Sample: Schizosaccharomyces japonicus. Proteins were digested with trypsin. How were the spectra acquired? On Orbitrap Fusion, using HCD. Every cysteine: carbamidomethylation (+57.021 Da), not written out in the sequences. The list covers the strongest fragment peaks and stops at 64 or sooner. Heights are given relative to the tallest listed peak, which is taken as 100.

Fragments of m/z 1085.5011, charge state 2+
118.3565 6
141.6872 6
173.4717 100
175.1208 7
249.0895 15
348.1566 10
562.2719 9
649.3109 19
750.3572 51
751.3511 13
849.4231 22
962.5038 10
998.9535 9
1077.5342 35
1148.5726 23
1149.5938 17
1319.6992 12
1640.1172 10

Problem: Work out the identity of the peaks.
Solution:
- 175.1208: y1+
- 562.2719: y5+
- 649.3109: y6+
- 750.3572: y7+
- 849.4231: y8+
- 962.5038: y9+
- 1077.5342: y10+
- 1148.5726: y11+
- 249.0895: b2+
- 348.1566: b3+

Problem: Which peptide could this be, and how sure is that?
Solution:
#1 TM[+15.9949]VEQSCGIADLVTSCLGGR: 99%